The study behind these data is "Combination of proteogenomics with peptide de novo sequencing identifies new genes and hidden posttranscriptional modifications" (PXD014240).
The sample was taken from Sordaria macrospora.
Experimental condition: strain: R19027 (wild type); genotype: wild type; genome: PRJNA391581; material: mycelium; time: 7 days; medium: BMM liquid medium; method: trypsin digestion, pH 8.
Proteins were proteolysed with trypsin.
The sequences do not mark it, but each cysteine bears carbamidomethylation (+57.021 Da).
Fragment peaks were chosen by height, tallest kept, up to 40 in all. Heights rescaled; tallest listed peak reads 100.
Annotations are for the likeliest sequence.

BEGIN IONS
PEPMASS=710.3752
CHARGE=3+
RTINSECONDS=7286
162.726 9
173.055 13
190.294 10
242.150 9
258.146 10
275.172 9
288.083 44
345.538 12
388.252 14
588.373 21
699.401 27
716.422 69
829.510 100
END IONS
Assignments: y2 +QK 275.172; y3 +L 388.252; y5 +SL 588.373; y6 +Q 716.422; y7 +I 829.510; b2 +DG 173.055; b3 +D 288.083; y2-17 258.146; y6-17 699.401; int(IQ) 242.150
Peptide call: DGDLNGNSLAETLIQSLLQK (prob. 0.90)
Molecular formula: C90H153N25O34 | Calculated monoisotopic mass: 2128.1012 Da | Mass error: +1.2 ppm | Explained intensity: 91% | Bonds covered: 7 of 19 | Source protein: E3 ubiquitin-protein ligase listerin (SMACR_04659, A0A8S8ZRZ2) | Protein's organism: Sordaria macrospora | Observed mass: 2128.104 Da